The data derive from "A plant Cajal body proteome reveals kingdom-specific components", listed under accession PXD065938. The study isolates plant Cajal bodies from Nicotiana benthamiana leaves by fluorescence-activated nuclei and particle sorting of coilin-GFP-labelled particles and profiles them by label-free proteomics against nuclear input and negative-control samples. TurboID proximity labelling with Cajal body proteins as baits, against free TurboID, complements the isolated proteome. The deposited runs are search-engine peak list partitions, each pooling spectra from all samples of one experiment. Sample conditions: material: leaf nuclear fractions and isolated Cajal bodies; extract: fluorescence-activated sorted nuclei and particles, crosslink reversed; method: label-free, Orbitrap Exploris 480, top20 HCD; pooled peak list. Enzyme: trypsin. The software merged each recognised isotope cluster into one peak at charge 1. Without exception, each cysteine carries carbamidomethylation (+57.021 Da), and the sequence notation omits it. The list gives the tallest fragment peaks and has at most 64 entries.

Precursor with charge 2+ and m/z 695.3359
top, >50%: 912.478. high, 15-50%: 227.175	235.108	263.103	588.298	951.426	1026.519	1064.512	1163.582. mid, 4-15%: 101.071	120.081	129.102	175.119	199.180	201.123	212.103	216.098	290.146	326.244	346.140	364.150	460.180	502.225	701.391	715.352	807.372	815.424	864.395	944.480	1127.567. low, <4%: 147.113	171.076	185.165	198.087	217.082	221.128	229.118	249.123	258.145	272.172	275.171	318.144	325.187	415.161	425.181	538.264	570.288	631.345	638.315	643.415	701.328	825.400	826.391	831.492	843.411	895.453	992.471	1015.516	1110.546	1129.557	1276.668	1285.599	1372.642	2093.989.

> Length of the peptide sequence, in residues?
Residues: 12.

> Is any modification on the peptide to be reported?
No, none.

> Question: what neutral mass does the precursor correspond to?
In daltons, 1388.657, from (m/z − 1.00728) × 2.

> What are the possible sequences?
  DFTNPNLPSEQK (prob. 99%)

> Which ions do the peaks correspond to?
101.071 Q immonium | 120.081 F immonium | 129.102 y1-H2O | 147.113 y1 | 198.087 int TN-H2O | 212.103 int NP | 216.098 int TN | 217.082 int SE | 221.128 int FT-CO | 235.108 a2 | 249.123 int FT | 258.145 y2-NH3 | 263.103 b2 | 275.171 y2 | 325.187 int PNL | 346.140 b3-H2O | 364.150 b3 | 460.180 b4-H2O | 570.288 y5-H2O | 588.298 y5 | 638.315 int PNLPSE | 815.424 y7 | 895.453 y8-NH3 | 912.478 y8 | 1026.519 y9 | 1110.546 y10-NH3 | 1127.567 y10